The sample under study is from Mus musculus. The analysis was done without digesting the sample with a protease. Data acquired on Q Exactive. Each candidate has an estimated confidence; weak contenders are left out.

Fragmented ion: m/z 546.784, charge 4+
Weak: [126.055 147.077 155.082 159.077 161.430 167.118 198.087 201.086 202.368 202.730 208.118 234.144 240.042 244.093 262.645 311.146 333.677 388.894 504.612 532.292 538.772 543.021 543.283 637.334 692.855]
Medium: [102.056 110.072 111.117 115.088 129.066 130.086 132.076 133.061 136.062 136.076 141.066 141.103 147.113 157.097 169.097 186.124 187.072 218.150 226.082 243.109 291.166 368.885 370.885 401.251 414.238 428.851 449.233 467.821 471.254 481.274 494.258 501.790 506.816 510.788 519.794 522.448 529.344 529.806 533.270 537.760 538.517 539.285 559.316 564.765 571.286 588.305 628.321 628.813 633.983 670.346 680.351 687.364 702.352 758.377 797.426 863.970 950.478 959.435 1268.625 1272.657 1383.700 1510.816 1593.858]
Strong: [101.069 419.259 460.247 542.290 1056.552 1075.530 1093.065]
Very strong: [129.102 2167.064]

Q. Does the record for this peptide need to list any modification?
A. No, none.

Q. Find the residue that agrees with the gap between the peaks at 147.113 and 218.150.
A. For a gap of 71.037, the match is alanine (A), with residue mass 71.037.

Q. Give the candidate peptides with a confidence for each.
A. KGVEGAQNQGKKGEANQNQAK, probability 99%

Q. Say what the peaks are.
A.
101.069 → immonium Q
102.056 → immonium E
129.102 → y(1)-H2O
130.086 → y(1)-NH3
147.113 → y(1)
169.097 → b(2)-NH3
186.124 → b(2)
218.150 → y(2)
262.645 → b(6)-H2O²⁺
414.238 → b(4)
460.247 → y(4)
471.254 → b(5)
542.290 → b(6)
571.286 → y(5)-NH3
588.305 → y(5)
628.321 → y(12)-NH3²⁺
633.983 → y(18)³⁺
670.346 → b(7)
702.352 → y(6)
950.478 → y(18)²⁺
959.435 → y(9)
1272.657 → y(12)
1383.700 → y(13)-NH3

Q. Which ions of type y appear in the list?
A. y1, y2, y4, y5, y6, y9, y12 and y18.

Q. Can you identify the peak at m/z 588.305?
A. It is y(5) at m/z 588.305: the last 5 residues (QNQAK), charge 1+.

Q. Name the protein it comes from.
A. Ribosome-binding protein 1 (Rrbp1, Q99PL5), residues 380 to 400.